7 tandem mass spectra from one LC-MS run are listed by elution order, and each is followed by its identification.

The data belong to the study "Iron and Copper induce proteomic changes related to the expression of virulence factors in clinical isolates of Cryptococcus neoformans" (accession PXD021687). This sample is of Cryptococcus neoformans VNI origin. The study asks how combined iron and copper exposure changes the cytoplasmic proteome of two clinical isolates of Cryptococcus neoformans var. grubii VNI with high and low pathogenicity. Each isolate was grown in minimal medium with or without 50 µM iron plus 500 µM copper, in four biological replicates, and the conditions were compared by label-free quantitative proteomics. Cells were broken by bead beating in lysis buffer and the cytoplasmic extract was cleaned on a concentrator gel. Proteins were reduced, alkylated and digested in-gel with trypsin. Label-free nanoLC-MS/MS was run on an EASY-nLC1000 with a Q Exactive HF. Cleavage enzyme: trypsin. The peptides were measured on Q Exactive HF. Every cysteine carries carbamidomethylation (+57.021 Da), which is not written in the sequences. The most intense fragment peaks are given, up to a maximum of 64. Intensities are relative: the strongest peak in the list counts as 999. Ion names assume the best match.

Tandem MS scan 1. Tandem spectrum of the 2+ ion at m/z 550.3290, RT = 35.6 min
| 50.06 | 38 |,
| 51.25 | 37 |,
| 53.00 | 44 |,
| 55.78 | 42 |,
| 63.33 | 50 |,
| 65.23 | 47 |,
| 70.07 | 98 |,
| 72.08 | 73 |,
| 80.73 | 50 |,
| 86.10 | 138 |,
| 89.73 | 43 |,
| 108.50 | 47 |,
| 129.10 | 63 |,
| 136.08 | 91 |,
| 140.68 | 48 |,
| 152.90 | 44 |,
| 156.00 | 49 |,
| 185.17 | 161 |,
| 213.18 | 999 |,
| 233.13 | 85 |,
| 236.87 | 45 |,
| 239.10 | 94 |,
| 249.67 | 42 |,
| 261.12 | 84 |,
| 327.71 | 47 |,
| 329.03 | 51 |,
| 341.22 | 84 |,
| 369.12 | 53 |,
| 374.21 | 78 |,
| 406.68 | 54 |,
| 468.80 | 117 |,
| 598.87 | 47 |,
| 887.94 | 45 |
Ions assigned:
- immonium L/I, 86.10
- y9++, 468.80
- immonium P, 70.07
- immonium Y, 136.08
- a2, 233.13
- y3, 341.22
- b2, 261.12
- b3, 374.21
- immonium V, 72.08
- y1-H2O, 129.10
Match: YPLAVSKPPK, good
Mods: none
Monoisotopic mass: 1098.6437 Da

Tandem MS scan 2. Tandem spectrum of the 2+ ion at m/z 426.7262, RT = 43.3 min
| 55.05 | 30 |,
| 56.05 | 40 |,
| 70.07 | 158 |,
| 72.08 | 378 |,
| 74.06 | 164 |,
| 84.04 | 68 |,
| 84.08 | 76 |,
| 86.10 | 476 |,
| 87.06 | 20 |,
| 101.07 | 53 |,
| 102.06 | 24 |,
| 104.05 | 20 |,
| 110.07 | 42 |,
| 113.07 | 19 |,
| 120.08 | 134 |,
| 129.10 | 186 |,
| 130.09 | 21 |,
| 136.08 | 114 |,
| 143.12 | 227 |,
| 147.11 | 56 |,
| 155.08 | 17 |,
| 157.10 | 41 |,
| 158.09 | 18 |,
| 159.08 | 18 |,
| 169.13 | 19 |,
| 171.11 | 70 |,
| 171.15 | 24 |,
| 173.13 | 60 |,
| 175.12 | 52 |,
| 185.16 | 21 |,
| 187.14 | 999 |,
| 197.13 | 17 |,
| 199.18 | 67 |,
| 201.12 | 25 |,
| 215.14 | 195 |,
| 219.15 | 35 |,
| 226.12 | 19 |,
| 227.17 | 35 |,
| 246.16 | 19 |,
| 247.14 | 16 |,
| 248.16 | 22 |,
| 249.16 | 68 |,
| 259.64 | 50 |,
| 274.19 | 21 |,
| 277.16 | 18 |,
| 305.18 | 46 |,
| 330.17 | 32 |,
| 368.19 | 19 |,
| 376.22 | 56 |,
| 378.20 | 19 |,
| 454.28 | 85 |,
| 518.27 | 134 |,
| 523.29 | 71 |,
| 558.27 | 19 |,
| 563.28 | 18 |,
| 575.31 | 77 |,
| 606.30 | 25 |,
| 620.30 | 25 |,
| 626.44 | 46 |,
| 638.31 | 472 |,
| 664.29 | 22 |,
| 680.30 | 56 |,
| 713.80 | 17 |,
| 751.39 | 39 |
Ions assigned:
- a2, 187.14
- immonium L/I, 86.10
- y6, 638.31
- b2, 215.14
- y1-H2O, 129.10
- a1, 74.06
- immonium F, 120.08
- immonium K-NH3, 84.08
- y5, 523.29
- y1, 147.11
- y4, 376.22
- y3, 305.18
- y7, 751.39
- b3, 330.17
- y6-H2O, 620.30
- y2, 248.16
- y1-NH3, 130.09
- int(GT), 159.08
- b2-H2O, 197.13
Match: TLDFAGTK, firm
Mods: none
Monoisotopic mass: 851.4389 Da

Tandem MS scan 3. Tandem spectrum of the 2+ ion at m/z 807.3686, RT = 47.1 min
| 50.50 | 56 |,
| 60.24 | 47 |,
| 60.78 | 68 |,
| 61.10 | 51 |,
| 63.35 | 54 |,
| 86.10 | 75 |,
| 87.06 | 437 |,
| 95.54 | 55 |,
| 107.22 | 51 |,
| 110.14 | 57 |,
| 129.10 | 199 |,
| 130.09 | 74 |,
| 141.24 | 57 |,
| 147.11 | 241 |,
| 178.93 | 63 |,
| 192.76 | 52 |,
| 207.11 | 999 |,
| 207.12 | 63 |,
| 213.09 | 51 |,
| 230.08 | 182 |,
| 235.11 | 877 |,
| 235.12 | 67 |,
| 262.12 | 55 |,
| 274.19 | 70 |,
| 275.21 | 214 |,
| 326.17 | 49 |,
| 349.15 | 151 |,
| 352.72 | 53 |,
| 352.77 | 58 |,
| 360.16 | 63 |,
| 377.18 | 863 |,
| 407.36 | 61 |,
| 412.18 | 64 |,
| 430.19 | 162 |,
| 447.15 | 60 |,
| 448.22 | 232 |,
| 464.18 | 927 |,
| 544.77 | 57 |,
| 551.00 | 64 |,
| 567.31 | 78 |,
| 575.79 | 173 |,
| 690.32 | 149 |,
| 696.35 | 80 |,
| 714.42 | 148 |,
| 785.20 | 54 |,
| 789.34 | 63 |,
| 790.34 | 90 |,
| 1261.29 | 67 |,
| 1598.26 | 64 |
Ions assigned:
- a2, 207.11
- b4, 464.18
- b2, 235.11
- immonium N, 87.06
- y1, 147.11
- y2, 275.21
- y1-H2O, 129.10
- int(ND), 230.08
- y9++, 575.79
- b3, 349.15
- y11++, 690.32
- y5, 696.35
- y4, 567.31
- y1-NH3, 130.09
- b7, 789.34
- b4-NH3, 447.15
- int(FN), 262.12
- int(DP), 213.09
- int(PEV), 326.17
Match: SFNDPEVEEYEKK, firm
Mods: none
Monoisotopic mass: 1612.7257 Da

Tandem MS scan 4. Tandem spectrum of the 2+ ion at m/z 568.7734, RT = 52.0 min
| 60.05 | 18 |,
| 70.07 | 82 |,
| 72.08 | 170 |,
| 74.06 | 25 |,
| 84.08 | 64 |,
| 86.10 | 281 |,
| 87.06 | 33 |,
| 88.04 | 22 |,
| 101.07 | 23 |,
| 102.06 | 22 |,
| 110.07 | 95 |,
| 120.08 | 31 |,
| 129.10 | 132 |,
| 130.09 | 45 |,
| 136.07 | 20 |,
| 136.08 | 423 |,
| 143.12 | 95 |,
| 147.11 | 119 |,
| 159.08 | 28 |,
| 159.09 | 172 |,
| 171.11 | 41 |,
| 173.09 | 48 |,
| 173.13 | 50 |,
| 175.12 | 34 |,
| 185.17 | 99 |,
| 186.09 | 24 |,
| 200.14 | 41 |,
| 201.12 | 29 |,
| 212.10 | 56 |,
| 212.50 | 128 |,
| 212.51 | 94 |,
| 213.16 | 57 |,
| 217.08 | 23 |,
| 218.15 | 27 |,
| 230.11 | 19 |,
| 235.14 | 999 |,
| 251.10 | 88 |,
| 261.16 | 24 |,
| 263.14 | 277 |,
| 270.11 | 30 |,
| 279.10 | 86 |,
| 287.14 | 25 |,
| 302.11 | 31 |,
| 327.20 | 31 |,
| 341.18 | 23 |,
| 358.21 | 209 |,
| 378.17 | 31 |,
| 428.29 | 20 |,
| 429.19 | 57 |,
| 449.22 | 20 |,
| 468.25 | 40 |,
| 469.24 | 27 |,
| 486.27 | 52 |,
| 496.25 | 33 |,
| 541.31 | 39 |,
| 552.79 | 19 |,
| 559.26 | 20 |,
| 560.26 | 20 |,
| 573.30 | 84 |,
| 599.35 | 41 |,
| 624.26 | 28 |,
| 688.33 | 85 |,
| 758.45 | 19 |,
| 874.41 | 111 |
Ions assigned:
- a2, 235.14
- immonium Y, 136.08
- b2, 263.14
- y3, 358.21
- immonium W, 159.09
- immonium V, 72.08
- y1-H2O, 129.10
- y1, 147.11
- y7, 874.41
- y6, 688.33
- y5, 573.30
- immonium P, 70.07
- immonium K-NH3, 84.08
- y7-NH3++, 429.19
- int(PN), 212.10
- y4, 486.27
- y1-NH3, 130.09
- immonium N, 87.06
- int(WD), 302.11
- y4-NH3, 469.24
- y2, 261.16
- immonium Q, 101.07
- y3-NH3, 341.18
- immonium D, 88.04
- b3, 449.22
- prec-NH3++, 560.26
- immonium S, 60.05
Match: YVWDSQPNK, firm
Mods: none
Monoisotopic mass: 1135.5298 Da

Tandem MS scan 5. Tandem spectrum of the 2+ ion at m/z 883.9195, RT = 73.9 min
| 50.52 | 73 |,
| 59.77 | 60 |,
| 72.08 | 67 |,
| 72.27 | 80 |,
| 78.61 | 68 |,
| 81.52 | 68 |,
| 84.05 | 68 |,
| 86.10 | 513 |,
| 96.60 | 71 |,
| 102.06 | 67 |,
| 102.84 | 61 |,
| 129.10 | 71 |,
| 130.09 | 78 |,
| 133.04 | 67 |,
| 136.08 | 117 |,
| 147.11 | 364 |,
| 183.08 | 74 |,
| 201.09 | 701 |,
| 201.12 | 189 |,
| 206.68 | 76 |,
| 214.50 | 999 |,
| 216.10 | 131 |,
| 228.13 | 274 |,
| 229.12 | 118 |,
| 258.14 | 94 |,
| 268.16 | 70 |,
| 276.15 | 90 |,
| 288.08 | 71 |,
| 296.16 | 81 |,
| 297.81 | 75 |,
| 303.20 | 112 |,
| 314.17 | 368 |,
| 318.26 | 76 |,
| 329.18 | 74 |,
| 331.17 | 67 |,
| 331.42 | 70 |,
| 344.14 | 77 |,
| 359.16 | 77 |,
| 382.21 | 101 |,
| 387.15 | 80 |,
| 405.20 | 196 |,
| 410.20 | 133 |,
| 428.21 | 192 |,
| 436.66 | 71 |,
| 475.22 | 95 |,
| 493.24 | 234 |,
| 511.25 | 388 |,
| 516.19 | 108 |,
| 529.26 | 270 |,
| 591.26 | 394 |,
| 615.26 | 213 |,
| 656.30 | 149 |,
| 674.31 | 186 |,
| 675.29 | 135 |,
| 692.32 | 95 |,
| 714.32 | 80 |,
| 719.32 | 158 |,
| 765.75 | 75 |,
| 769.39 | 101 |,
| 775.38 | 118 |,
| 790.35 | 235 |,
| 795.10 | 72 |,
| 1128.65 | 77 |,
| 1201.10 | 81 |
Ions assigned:
- b2, 201.09
- immonium L/I, 86.10
- y5, 591.26
- b5-H2O, 511.25
- b3, 314.17
- y1, 147.11
- int(LN), 228.13
- b5, 529.26
- y7, 790.35
- y3, 405.20
- b4, 428.21
- b6-H2O, 674.31
- y6, 719.32
- b6-NH3, 675.29
- b4-H2O, 410.20
- int(NT), 216.10
- y14-NH3++, 775.38
- immonium Y, 136.08
- b6, 692.32
- y2-H2O, 258.14
- y2, 276.15
- b3-H2O, 296.16
- y1-NH3, 130.09
- int(LNT), 329.18
- b2-H2O, 183.08
- y1-H2O, 129.10
- immonium E-H2O, 84.05
- a1, 102.06
Match: EALNTYLTAAQGEEEK, good
Mods: none
Monoisotopic mass: 1765.8370 Da

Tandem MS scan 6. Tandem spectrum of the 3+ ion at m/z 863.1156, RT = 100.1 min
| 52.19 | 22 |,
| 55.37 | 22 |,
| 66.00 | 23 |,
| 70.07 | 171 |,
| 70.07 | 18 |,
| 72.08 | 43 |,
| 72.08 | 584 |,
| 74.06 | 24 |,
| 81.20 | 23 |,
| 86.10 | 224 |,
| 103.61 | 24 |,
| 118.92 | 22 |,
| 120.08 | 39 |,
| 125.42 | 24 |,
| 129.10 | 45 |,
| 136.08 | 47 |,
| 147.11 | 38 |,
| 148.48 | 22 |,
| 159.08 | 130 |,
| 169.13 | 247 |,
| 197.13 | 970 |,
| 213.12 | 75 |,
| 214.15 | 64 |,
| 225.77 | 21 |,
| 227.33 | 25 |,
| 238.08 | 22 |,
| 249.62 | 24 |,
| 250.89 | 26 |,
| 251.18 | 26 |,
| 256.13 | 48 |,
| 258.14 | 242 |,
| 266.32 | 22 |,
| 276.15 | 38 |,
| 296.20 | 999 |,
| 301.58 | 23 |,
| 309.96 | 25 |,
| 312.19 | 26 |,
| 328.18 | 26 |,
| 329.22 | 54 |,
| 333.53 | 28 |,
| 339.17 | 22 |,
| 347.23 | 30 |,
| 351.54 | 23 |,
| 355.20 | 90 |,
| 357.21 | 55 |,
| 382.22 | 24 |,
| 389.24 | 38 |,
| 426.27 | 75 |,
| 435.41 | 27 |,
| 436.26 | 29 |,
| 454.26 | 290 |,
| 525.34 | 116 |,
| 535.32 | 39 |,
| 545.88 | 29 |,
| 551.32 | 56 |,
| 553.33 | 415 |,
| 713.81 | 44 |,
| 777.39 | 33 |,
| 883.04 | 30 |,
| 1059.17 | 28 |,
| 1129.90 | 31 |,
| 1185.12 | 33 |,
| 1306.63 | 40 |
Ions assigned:
- int(VPV), 296.20
- immonium V, 72.08
- b6, 553.33
- b5, 454.26
- b3, 258.14
- immonium L/I, 86.10
- immonium P, 70.07
- b2, 159.08
- a6, 525.34
- b4, 355.20
- a5, 426.27
- int(PVVPGT), 551.32
- int(PGT), 256.13
- immonium Y, 136.08
- y1-H2O, 129.10
- immonium F, 120.08
- b6-H2O, 535.32
- y3, 389.24
- y2, 276.15
- y1, 147.11
- b5-H2O, 436.26
- y1++, 74.06
Match: TGVPVVPGTPGPVESYDKAAEFIEK, good
Mods: none
Monoisotopic mass: 2586.3217 Da

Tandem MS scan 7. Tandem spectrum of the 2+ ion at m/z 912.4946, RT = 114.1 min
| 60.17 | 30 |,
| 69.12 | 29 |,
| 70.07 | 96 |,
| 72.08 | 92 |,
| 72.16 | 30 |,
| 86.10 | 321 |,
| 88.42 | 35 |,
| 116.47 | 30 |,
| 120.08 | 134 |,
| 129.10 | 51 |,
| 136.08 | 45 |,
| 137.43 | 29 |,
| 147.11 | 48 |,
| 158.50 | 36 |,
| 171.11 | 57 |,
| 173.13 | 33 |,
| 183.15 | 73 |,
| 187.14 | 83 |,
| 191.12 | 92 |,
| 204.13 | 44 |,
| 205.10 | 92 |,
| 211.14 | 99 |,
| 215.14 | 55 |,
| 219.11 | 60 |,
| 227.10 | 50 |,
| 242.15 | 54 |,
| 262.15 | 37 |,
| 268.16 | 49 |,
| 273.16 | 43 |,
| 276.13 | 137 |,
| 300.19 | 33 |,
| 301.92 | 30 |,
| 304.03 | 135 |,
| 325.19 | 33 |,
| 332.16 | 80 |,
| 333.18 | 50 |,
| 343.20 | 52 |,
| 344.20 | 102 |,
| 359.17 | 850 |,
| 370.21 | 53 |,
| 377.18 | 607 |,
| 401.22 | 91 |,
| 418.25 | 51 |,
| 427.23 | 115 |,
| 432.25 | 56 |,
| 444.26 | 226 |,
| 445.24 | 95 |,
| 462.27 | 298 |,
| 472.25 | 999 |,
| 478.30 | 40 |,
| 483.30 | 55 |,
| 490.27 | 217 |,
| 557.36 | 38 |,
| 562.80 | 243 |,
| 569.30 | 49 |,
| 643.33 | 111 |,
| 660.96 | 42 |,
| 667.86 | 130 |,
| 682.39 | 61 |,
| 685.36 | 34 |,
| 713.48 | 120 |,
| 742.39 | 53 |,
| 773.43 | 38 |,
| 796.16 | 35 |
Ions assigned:
- b5-H2O, 472.25
- b4-H2O, 359.17
- b4, 377.18
- immonium L/I, 86.10
- a5, 462.27
- y10++, 562.80
- b5, 490.27
- b3, 276.13
- immonium F, 120.08
- y12++, 667.86
- y5, 643.33
- int(VPF), 344.20
- int(IP), 211.14
- immonium P, 70.07
- b2, 205.10
- immonium V, 72.08
- int(FA-CO), 191.12
- int(TI-CO), 187.14
- int(IP-CO), 183.15
- b7-H2O, 682.39
- int(FA), 219.11
- int(GI), 171.11
- int(TI), 215.14
- y6, 742.39
- b6-H2O, 569.30
- int(LPG), 268.16
- int(PLPGI), 478.30
- y2, 262.15
Match: GFATIPLPGIDVPFHSR, firm
Mods: none
Monoisotopic mass: 1822.9730 Da